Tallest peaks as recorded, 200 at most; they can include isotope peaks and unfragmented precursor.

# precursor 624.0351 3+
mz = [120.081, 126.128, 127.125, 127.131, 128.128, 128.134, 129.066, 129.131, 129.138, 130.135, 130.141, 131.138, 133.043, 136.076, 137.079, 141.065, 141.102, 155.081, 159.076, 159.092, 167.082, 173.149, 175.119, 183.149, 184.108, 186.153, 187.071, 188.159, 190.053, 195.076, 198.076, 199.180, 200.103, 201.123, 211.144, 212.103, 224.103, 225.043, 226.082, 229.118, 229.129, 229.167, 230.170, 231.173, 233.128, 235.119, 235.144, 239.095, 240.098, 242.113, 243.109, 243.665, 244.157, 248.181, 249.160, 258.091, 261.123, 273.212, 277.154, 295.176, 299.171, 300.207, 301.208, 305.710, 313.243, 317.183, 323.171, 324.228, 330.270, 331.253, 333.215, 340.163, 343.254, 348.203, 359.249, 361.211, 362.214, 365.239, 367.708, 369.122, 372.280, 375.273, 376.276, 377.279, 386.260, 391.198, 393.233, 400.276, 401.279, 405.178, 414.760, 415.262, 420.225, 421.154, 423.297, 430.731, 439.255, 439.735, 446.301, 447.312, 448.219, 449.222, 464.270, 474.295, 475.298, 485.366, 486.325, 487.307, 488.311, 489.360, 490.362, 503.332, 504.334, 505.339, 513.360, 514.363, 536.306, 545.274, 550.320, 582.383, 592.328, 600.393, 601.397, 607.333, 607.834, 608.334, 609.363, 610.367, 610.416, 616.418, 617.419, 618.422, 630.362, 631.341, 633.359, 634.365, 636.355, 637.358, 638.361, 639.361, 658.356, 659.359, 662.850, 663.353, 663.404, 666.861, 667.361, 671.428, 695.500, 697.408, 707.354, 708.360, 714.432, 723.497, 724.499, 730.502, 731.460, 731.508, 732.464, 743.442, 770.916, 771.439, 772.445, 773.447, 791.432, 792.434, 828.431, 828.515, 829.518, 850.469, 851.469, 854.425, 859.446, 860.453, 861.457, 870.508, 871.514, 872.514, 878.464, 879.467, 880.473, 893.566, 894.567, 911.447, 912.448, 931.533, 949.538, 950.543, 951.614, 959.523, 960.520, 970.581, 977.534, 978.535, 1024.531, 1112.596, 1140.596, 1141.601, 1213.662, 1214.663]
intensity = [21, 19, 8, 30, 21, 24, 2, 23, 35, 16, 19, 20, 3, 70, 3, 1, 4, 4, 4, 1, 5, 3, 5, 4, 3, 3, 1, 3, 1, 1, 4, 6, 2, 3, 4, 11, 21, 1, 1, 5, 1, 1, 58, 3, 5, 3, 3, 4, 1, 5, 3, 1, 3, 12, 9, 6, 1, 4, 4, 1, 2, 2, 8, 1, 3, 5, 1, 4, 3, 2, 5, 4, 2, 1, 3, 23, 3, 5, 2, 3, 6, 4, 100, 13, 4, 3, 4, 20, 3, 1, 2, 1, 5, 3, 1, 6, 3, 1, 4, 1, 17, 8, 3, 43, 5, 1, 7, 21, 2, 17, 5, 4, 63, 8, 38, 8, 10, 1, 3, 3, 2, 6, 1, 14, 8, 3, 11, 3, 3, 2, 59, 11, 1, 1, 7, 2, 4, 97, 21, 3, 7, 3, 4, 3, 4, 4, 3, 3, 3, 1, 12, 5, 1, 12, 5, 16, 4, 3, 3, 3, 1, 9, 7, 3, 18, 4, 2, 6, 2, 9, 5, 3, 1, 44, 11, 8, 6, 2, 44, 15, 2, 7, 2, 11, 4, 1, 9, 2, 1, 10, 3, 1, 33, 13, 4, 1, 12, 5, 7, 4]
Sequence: [TMT6plex]-MLYPGSVYLLQK[TMT6plex] - secure, 99%
PTMs: a TMT 6/10/11-plex tag on the N-terminus and a TMT 6/10/11-plex tag on K12; Chemical formula: C83[13C]8H146N16[15N]2O21S; Monoisotopic mass: 1869.0840 Da; Precursor mass error: -0.3 ppm; Bonds covered: 10 of 11; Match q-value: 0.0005; Species: Homo sapiens; Neutral mass: 1869.083 Da; Order not fixed by the main ion series: P4-G5
Assignments:
y1 376.276
y2 504.334
y3 617.419
y4 730.502
y5 893.566
b1 361.211
b2 474.295
b3 637.358
b5 791.432
b6 878.464
b7 977.534
b8 1140.596
y1-NH3 359.249
y2-H2O 486.325
y2-NH3 487.307
y2-NH3++ 244.157
y3-NH3 600.393
b6-H2O 860.453
b7-H2O 959.523
a1 333.215
a2 446.301
a3 609.363
a6 850.469
a7 949.538
a8 1112.596
int(PG) 155.081
int(PGS-H2O) 224.103
int(YP-CO) 233.128
int(PGS) 242.113
int(LY-CO) 249.160
int(YP) 261.123
int(LY) 277.154
int(YPGS) 405.178
imm(Y) 136.076
intact tag 230.170
reporter ion 126.128
reporter ion 127.125
reporter ion 127.131
reporter ion 128.128
reporter ion 128.134
reporter ion 129.131
reporter ion 129.138
reporter ion 130.135
reporter ion 130.141
reporter ion 131.138
imm(Y) 13C 137.079
intact tag 13C 231.173
b1 13C 362.214
y1 13C 377.279
b2 13C 475.298
y2-NH3 13C 488.311
y2 13C 505.339
y3-NH3 13C 601.397
a3 13C 610.367
y3 13C 618.422
b3 13C 638.361
b3 13C2 639.361
y4 13C 731.508
b5 13C 792.434
a6 13C 851.469
b6-H2O 13C 861.457
b6 13C 879.467
b6 13C2 880.473
y5 13C 894.567
a7 13C 950.543
b7-H2O 13C 960.520
b7 13C 978.535
b8 13C 1141.601

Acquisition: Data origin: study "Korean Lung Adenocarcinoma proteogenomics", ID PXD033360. In terms of species, the sample is from Homo sapiens. Proteolytic enzyme: trypsin. Mass spectrometer: Q Exactive. Fragmentation method: HCD.